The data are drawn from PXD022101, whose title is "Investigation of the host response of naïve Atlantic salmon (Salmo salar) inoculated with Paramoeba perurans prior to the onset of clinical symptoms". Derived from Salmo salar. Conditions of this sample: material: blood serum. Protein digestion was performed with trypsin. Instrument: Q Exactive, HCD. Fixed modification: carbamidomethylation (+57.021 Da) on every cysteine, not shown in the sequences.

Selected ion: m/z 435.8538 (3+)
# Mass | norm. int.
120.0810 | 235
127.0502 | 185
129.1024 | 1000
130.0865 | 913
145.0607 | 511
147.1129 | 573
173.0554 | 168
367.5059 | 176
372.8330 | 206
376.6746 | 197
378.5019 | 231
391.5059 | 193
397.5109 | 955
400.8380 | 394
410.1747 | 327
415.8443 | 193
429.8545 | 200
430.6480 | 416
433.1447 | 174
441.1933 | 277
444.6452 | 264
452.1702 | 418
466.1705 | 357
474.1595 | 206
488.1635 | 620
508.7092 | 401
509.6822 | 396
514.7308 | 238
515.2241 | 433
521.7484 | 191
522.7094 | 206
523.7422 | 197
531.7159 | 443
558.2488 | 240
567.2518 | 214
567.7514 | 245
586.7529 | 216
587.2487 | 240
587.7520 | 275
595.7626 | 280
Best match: DGSFECIQAIK and a calcium ion in place of two protons (+37.947 Da), position not fixed by the fragments
ID confidence: long shot, 35%
Measured neutral mass: 1304.540 Da
Fragment assignments: Imm-F 120.0810 | y1-H2O 129.1024 | y1-NH3 130.0865 | a2 145.0607 | y1 147.1129 | b2 173.0554 | y9+++ 378.5019 | y10+++ 397.5109 | precursor-H2O+++ 429.8545 | y7-H2O++ 441.1933 | y8-H2O++ 514.7308 | y8-NH3++ 515.2241 | y9-H2O++ 558.2488 | y9++ 567.2518 | y9++ isotope 567.7514 | y10-H2O++ 586.7529 | y10-NH3++ 587.2487 | y10-NH3++ isotope 587.7520 | y10++ 595.7626